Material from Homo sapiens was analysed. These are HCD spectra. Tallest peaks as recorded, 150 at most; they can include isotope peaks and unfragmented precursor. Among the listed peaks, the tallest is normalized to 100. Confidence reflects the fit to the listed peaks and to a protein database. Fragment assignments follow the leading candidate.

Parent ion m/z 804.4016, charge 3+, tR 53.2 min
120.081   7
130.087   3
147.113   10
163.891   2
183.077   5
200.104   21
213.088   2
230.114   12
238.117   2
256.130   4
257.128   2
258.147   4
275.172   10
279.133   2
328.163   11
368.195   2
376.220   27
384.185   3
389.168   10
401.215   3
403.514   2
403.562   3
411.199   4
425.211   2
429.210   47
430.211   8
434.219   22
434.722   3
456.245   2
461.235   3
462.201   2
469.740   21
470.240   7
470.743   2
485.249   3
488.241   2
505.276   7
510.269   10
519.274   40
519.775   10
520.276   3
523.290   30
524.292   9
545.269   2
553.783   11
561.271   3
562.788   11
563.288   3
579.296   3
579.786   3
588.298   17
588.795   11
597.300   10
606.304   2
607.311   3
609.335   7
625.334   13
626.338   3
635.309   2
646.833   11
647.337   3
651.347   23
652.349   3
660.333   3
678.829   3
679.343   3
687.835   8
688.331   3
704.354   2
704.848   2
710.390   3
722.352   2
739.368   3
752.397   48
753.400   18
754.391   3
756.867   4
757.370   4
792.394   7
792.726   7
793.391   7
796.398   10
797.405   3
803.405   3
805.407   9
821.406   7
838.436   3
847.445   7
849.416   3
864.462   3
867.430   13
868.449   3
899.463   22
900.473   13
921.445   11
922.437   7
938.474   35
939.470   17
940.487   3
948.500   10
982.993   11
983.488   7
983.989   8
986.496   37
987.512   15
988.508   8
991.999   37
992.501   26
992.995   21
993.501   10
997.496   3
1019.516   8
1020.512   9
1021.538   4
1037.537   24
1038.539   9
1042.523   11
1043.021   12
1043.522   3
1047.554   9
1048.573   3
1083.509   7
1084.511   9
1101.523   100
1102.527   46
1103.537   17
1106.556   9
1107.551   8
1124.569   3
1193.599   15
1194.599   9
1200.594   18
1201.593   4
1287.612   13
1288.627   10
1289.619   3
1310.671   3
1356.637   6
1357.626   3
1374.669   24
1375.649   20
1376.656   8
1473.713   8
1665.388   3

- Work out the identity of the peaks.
  y1 147.113 | y2 275.172 | y3 376.220 | y4 523.290 | y5 651.347 | y6 752.397 | y7 899.463 | y8 986.496 | y9 1101.523 | y10 1200.594 | y11 1287.612 | y12 1374.669 | y12^2 687.835 | y13 1473.713 | y19^2 991.999 | y20^2 1042.523 | y21^2 1106.556 | b2 200.104 | b3 328.163 | b4 429.210 | b6 625.334 | b8 796.398 | b9 867.430 | b10 938.474 | b11 1037.537 | b12 1124.569 | b14 1310.671 | y1-17 130.087 | y2-17 258.147 | y4-18 505.276 | y9-18 1083.509 | y9-17 1084.511 | y11-18^2 635.309 | y12-18 1356.637 | y12-18^2 678.829 | y19-18^2 982.993 | b2-17 183.077 | b4-18 411.199 | b9-18 849.416 | b10-17 921.445 | b11-17 1020.512 | b13-18 1193.599 | a4 401.215 | QT internal 230.114 | PVGN internal 368.195 | SSVD internal 389.168 | PVGNAA internal 510.269 | imm F 120.081 | b4 M+1 430.211 | y4 M+1 524.292 | b6 M+1 626.338 | y5 M+1 652.349 | y12^2 M+1 688.331 | y6 M+1 753.400 | b8 M+1 797.405 | y7 M+1 900.473 | b10 M+1 939.470 | y19-18^2 M+1 983.488 | y19-18^2 M+2 983.989 | y19^2 M+1 992.501 | y19^2 M+2 992.995 | y19^2 M+3 993.501 | b11 M+1 1038.539 | y20^2 M+1 1043.021 | y20^2 M+2 1043.522 | y9 M+1 1102.527 | y9 M+2 1103.537 | b13-18 M+1 1194.599 | y10 M+1 1201.593 | y11 M+1 1288.627 | y11 M+2 1289.619

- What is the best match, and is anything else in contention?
  AQQTPVGNAAVSSVDSFTQFTQK
Match confidence: 0.99

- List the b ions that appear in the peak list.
  b2, b3, b4, b6, b8, b9, b10, b11, b12 and b14.